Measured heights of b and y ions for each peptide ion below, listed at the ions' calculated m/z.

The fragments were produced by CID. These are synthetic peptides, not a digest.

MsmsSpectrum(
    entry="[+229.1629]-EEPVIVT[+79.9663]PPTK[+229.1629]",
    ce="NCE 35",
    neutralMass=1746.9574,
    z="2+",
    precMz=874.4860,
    data={359.213: (6, "b1"), 376.276: (4, "y1"), 477.323: (1, "y2"), 488.255: (9, "b2"), 574.376: (3, "y3"), 585.308: (1, "b3"), 671.429: (100, "y4"), 684.377: (4, "b4"), 797.461: (8, "b5"), 852.443: (7, "y5"), 896.529: (5, "b6"), 951.511: (2, "y6"), 1064.595: (1, "y7"), 1163.664: (2, "y8"), 1260.717: (4, "y9"), 1372.696: (1, "b10"), 1389.759: (2, "y10")}
)

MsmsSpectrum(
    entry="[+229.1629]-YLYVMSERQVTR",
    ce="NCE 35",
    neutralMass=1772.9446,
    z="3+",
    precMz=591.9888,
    data={175.119: (11, "y1"), 188.121: (2, "y3 2+"), 276.167: (7, "y2"), 330.201: (44, "y5 2+"), 375.235: (9, "y3"), 393.234: (15, "b1"), 394.722: (7, "y6 2+"), 438.238: (5, "y7 2+"), 503.294: (27, "y4"), 506.318: (45, "b2"), 553.293: (9, "y9 2+"), 634.824: (12, "y10 2+"), 636.336: (30, "b8 2+"), 659.395: (5, "y5"), 669.381: (85, "b3"), 691.366: (43, "y11 2+"), 700.366: (43, "b9 2+"), 749.900: (50, "b10 2+"), 768.449: (78, "b4"), 788.437: (8, "y6"), 800.424: (100, "b11 2+"), 875.469: (2, "y7"), 899.490: (17, "b5"), 986.522: (7, "b6"), 1006.510: (1, "y8"), 1115.564: (11, "b7"), 1399.724: (1, "b9")}
)

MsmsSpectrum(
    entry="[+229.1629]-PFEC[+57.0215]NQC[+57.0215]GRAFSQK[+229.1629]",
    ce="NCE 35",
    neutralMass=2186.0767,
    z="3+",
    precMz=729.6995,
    data={327.223: (3, "b1"), 369.721: (4, "y4 2+"), 376.276: (57, "y1"), 405.240: (3, "y5 2+"), 474.291: (58, "b2"), 483.290: (3, "y6 2+"), 504.334: (28, "y2"), 511.801: (12, "y7 2+"), 591.366: (73, "y3"), 603.334: (76, "b3"), 655.845: (18, "y9 2+"), 689.813: (76, "b9 2+"), 712.867: (69, "y10 2+"), 738.435: (31, "y4"), 763.365: (19, "b4"), 792.882: (100, "y11 2+"), 798.866: (22, "b11 2+"), 809.472: (64, "y5"), 842.382: (22, "b12 2+"), 857.404: (51, "y12 2+"), 877.408: (25, "b5"), 906.411: (34, "b13 2+"), 930.938: (39, "y13 2+"), 965.573: (1, "y6"), 1005.466: (46, "b6"), 1022.594: (7, "y7"), 1165.497: (13, "b7"), 1182.625: (3, "y8"), 1222.518: (9, "b8"), 1596.725: (1, "b11"), 1713.800: (1, "y12")}
)

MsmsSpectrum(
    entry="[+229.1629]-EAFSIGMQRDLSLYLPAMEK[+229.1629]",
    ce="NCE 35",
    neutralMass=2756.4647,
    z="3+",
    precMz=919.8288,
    data={359.213: (8, "b1"), 376.276: (18, "y1"), 402.728: (6, "y5 2+"), 430.250: (6, "b2"), 459.270: (2, "y6 2+"), 505.318: (10, "y2"), 577.318: (9, "b3"), 597.344: (1, "y8 2+"), 625.332: (4, "b9 2+"), 636.359: (14, "y3"), 640.860: (2, "y9 2+"), 664.350: (9, "b4"), 682.845: (33, "b10 2+"), 697.402: (1, "y10 2+"), 707.396: (12, "y4"), 739.387: (8, "b11 2+"), 754.915: (3, "y11 2+"), 777.434: (9, "b5"), 782.903: (25, "b12 2+"), 804.449: (100, "y5"), 832.966: (3, "y12 2+"), 834.456: (10, "b6"), 839.445: (40, "b13 2+"), 896.995: (5, "y13 2+"), 920.977: (15, "b14 2+"), 962.515: (3, "y14 2+"), 965.496: (6, "b7"), 977.519: (82, "b15 2+"), 991.026: (7, "y15 2+"), 1026.045: (5, "b16 2+"), 1047.568: (7, "y16 2+"), 1061.564: (11, "b17 2+"), 1080.596: (10, "y7"), 1091.084: (13, "y17 2+"), 1093.555: (5, "b8"), 1127.084: (4, "b18 2+"), 1164.618: (10, "y18 2+"), 1191.605: (13, "b19 2+"), 1193.680: (5, "y8"), 1200.137: (20, "y19 2+"), 1249.656: (1, "b9"), 1280.712: (4, "y9"), 1364.683: (2, "b10"), 1393.796: (7, "y10"), 1508.823: (2, "y11"), 1564.799: (2, "b12"), 1677.883: (1, "b13"), 1840.947: (2, "b14"), 1954.031: (4, "b15")}
)

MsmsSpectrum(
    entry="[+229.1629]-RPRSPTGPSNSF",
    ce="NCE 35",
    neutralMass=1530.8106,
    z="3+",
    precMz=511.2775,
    data={166.086: (11, "y1"), 253.118: (14, "y2"), 320.216: (3, "b3 2+"), 363.732: (5, "b4 2+"), 386.271: (2, "b1"), 412.259: (5, "b5 2+"), 454.193: (15, "y4"), 462.782: (92, "b6 2+"), 483.324: (10, "b2"), 491.293: (16, "b7 2+"), 539.820: (2, "b8 2+"), 551.246: (2, "y5"), 583.336: (11, "b9 2+"), 608.267: (1, "y6"), 639.425: (2, "b3"), 640.357: (100, "b10 2+"), 683.873: (52, "b11 2+"), 806.368: (3, "y8")}
)

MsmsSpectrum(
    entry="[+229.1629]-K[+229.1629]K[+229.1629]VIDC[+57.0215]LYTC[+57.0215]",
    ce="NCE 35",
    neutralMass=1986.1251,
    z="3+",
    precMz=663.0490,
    data={280.096: (22, "y2"), 443.159: (6, "y3"), 472.847: (4, "b2 2+"), 522.381: (5, "b3 2+"), 556.244: (1, "y4"), 578.923: (9, "b4 2+"), 587.428: (4, "b1"), 636.436: (61, "b5 2+"), 716.274: (25, "y5"), 772.994: (56, "b7 2+"), 831.301: (2, "y6"), 854.525: (100, "b8 2+"), 905.049: (80, "b9 2+")}
)

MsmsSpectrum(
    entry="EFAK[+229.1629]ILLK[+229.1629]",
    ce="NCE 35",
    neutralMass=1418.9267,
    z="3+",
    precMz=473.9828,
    data={188.642: (11, "y1 2+"), 245.184: (1, "y2 2+"), 301.726: (5, "y3 2+"), 353.210: (8, "b4 2+"), 358.268: (3, "y4 2+"), 376.276: (48, "y1"), 409.752: (31, "b5 2+"), 466.294: (100, "b6 2+"), 489.360: (94, "y2"), 522.836: (39, "b7 2+"), 536.897: (5, "y5 2+"), 572.415: (6, "y6 2+"), 602.444: (30, "y3"), 705.413: (2, "b4"), 715.528: (4, "y4")}
)

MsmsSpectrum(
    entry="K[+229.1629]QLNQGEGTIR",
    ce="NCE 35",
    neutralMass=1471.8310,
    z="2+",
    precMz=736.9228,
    data={288.203: (10, "y2"), 316.672: (2, "y6 2+"), 380.701: (18, "y7 2+"), 421.258: (5, "b5 2+"), 437.723: (7, "y8 2+"), 446.272: (80, "y4"), 486.324: (42, "b2"), 494.265: (8, "y9 2+"), 542.801: (3, "b8 2+"), 558.294: (17, "y10 2+"), 575.315: (22, "y5"), 593.325: (2, "b9 2+"), 599.408: (17, "b3"), 632.336: (25, "y6"), 649.867: (12, "b10 2+"), 713.451: (43, "b4"), 760.395: (12, "y7"), 841.509: (32, "b5"), 874.438: (25, "y8"), 898.531: (17, "b6"), 987.522: (52, "y9"), 1027.573: (100, "b7"), 1084.595: (8, "b8"), 1115.580: (8, "y10"), 1185.642: (15, "b9"), 1298.727: (35, "b10")}
)

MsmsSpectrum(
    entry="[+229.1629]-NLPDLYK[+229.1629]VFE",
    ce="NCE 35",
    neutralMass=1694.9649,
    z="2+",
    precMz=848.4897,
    data={344.213: (35, "b1"), 457.297: (36, "b2"), 457.763: (3, "y5 2+"), 554.350: (2, "b3"), 620.345: (2, "y8 2+"), 651.895: (58, "b7 2+"), 669.377: (55, "b4"), 701.429: (65, "b8 2+"), 751.455: (13, "y4"), 774.963: (54, "b9 2+"), 782.461: (9, "b5"), 914.518: (12, "y5"), 945.524: (17, "b6"), 1027.603: (66, "y6"), 1142.630: (3, "y7"), 1239.682: (100, "y8"), 1302.782: (1, "b7"), 1352.766: (14, "y9")}
)

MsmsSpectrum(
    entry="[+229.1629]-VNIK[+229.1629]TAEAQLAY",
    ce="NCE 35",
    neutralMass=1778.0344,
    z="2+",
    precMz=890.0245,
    data={329.239: (2, "b1"), 443.282: (2, "b2"), 543.358: (4, "b6 2+"), 556.366: (2, "b3"), 607.879: (22, "b7 2+"), 643.398: (15, "b8 2+"), 694.341: (2, "y6"), 707.427: (92, "b9 2+"), 763.969: (94, "b10 2+"), 765.378: (16, "y7"), 799.488: (100, "b11 2+"), 913.624: (3, "b4"), 1014.671: (1, "b5"), 1085.708: (3, "b6"), 1214.751: (3, "b7"), 1223.683: (2, "y9"), 1285.788: (3, "b8"), 1413.847: (1, "b9"), 1450.810: (1, "y11")}
)

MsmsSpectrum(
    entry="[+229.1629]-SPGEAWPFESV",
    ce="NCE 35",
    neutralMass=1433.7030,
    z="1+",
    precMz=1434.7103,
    data={471.276: (1, "b3"), 578.282: (12, "y5"), 600.319: (25, "b4"), 671.356: (36, "b5"), 764.361: (5, "y6"), 857.435: (100, "b6"), 954.488: (4, "b7"), 1101.557: (14, "b8"), 1118.515: (49, "y10"), 1230.599: (57, "b9"), 1317.631: (21, "b10")}
)